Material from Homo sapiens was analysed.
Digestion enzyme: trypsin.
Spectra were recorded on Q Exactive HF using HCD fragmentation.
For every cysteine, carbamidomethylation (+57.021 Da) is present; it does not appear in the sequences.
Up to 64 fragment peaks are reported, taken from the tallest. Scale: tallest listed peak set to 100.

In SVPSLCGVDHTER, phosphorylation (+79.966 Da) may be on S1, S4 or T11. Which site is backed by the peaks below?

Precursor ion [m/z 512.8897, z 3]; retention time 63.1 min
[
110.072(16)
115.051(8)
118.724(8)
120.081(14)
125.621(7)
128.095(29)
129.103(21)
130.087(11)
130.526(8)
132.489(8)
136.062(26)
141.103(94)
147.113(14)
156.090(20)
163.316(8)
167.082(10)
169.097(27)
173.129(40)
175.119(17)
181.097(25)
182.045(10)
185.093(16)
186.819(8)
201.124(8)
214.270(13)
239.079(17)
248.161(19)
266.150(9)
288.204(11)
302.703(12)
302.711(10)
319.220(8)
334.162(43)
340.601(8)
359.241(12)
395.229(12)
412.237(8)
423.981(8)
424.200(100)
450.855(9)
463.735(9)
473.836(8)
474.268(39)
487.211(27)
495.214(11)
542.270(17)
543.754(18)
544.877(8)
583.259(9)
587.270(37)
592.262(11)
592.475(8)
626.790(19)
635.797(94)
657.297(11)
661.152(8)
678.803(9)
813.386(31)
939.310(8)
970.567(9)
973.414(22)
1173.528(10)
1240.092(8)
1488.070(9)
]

The modification resides on S1; written in full, S(ph)VPSLCGVDHTER. It is S1, and not S4, that fits y10++ at 587.270, y11++ at 635.797 and y10 at 1173.528. Agreement with y10++ at 587.270, y11++ at 635.797 and y7 at 813.386 is found for S1 but not for T11.

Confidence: almost certain
Annotated peaks: 110.072 (imm(H)), 169.097 (b2-H3PO4), 175.119 (y1), 239.079 (a2), 266.150 (b3-H3PO4), 424.200 (y11+++), 487.211 (y8++), 542.270 (y4), 543.754 (y9++), 587.270 (y10++), 626.790 (y11-H2O++), 635.797 (y11++), 657.297 (y5), 813.386 (y7), 973.414 (y8), 1173.528 (y10)